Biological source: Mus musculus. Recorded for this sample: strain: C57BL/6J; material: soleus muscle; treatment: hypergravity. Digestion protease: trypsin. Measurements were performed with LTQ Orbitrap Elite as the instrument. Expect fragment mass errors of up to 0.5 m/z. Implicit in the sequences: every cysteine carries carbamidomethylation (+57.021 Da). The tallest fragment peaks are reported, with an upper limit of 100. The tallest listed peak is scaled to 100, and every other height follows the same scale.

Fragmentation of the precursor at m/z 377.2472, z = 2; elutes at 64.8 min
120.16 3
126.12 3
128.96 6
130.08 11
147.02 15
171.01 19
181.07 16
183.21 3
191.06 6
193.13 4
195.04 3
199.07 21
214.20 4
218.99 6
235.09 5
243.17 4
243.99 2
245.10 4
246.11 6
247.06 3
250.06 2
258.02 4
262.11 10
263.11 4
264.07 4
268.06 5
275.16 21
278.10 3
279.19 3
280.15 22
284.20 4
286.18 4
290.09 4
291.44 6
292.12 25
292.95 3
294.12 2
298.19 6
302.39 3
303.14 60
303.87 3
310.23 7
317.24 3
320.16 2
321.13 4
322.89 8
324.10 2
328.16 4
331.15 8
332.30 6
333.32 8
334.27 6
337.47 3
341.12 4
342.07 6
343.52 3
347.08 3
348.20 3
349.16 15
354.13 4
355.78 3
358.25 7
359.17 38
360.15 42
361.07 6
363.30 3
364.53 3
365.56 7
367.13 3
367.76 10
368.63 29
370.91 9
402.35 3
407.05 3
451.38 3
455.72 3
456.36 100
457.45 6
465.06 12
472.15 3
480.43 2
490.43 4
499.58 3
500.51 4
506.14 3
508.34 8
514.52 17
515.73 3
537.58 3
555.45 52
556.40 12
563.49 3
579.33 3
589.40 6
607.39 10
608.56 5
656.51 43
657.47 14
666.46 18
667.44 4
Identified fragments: {"147.02": "y1", "246.11": "y2", "359.17": "y3", "456.36": "y4", "555.45": "y5", "656.51": "y6", "199.07": "b2", "298.19": "b3", "508.34": "b5", "607.39": "b6", "130.08": "y1-NH3", "181.07": "b2-H2O", "280.15": "b3-H2O", "589.40": "b6-H2O", "171.01": "a2", "457.45": "y4 isotope", "556.40": "y5 isotope", "608.56": "b6 isotope", "657.47": "y6 isotope"}
Matches:
1. PTVPLVK, high
Molecular formula: C36H64N8O9 | Theoretical neutral mass: 752.4796 Da | Mass error: +0.3 ppm | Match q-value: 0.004 | Protein match: UTP--glucose-1-phosphate uridylyltransferase (Ugp2, Q91ZJ5) | Residues: 425-431 | Taxon: Mus musculus | Order taken from the database: none